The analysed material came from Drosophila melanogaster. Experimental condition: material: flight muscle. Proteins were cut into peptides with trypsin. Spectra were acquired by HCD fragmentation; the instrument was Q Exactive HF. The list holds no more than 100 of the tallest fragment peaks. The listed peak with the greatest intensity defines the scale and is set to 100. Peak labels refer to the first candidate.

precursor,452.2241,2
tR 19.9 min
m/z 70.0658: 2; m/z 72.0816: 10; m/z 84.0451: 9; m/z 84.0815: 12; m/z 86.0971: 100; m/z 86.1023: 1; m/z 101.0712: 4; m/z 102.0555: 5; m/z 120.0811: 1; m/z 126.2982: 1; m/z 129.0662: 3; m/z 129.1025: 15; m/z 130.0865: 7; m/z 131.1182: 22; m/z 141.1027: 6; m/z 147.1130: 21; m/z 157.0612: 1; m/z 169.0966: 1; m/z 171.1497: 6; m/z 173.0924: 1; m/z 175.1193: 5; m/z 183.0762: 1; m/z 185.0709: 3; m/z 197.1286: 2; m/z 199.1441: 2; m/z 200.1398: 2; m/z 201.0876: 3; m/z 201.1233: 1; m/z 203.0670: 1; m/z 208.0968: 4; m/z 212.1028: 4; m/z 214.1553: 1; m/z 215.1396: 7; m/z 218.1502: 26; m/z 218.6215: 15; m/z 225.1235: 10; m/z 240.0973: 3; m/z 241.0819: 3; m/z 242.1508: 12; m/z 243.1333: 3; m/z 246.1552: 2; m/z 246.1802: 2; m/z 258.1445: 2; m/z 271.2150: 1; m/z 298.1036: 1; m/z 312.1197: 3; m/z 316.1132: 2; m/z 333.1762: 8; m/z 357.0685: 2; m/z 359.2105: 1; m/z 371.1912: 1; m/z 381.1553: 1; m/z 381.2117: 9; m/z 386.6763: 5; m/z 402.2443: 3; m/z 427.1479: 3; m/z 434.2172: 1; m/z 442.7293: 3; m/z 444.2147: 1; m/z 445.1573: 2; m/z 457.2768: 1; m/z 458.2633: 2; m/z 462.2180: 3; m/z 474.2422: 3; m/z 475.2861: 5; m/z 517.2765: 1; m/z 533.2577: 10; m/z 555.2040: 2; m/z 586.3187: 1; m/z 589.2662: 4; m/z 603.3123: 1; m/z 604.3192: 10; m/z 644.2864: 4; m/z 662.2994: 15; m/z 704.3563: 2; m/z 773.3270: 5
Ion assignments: 147.1130 -> y1 +K, 218.1502 -> y2 +A, 333.1762 -> y3 +D, 462.2180 -> y4 +E, 533.2577 -> y5 +A, 662.2994 -> y6 +E, 242.1508 -> b2 +LQ, 371.1912 -> b3 +E, 129.1025 -> y1-H2O, 130.0865 -> y1-NH3, 200.1398 -> y2-H2O, 201.1233 -> y2-NH3, 444.2147 -> y4-H2O, 644.2864 -> y6-H2O, 773.3270 -> y7-NH3, 386.6763 -> y7-H2O 2+, 225.1235 -> b2-NH3, 214.1553 -> a2, 173.0924 -> int. EA-CO, 183.0762 -> int. EA-H2O, 201.0876 -> int. EA, 298.1036 -> int. AED-H2O, 316.1132 -> int. AED, 445.1573 -> int. EAED, 84.0451 -> imm. E-H2O, 84.0815 -> imm. K-NH3, 86.0971 -> imm. L/I, 101.0712 -> imm. Q, 102.0555 -> imm. E
Peptide: LQEAEDAK (99%)
Modified residues: none; Mass error: -1.0 ppm; Matched intensity: 63%; Protein match: Muscle-specific protein 300 kDa (Msp300, M9MRD1); Position in protein: 8171-8178; Taxon: Drosophila melanogaster; Neutral mass: 902.434 Da; Stretches of unproven order: L1-Q2